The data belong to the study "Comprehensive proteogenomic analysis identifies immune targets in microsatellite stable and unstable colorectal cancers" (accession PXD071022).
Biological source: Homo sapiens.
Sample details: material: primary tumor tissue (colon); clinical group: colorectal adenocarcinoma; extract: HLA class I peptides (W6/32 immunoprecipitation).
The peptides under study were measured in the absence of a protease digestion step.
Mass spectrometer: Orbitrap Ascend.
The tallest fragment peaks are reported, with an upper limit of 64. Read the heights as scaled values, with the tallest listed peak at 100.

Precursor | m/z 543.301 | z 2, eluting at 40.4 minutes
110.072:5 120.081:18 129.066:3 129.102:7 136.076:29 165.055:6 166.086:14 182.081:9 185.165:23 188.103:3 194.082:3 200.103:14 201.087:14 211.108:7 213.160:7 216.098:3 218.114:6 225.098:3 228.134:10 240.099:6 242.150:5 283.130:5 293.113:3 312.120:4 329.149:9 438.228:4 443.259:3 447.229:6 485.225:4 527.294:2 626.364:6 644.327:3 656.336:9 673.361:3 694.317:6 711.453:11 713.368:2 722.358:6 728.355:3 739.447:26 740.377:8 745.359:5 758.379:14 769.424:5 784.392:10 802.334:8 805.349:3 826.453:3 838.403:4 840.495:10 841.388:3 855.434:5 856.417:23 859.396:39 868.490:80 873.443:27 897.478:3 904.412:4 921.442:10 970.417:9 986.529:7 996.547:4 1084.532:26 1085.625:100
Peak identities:
m/z 218.114: y2 +QA
m/z 873.443: y7
m/z 986.529: y8 +L
m/z 213.160: b2 +VL
m/z 626.364: b5 +QRE
m/z 739.447: b6 +L
m/z 868.490: b7 +E
m/z 996.547: b8 +Q
m/z 200.103: y2-H2O
m/z 201.087: y2-NH3
m/z 329.149: y3-H2O
m/z 728.355: y6-NH3
m/z 855.434: y7-H2O
m/z 856.417: y7-NH3
m/z 185.165: a2
m/z 711.453: a6
m/z 840.495: a7
m/z 527.294: int LQRE
Peptide call: VLQRELEQA
Match confidence: confident
PTMs: none; Molecular formula: C46H80N14O16; Calculated mass: 1084.5877 Da; Intensity explained: 39%; Bond coverage: 6 of 8; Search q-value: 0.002; Protein match: Cingulin (CGN, Q9P2M7); Organism: Homo sapiens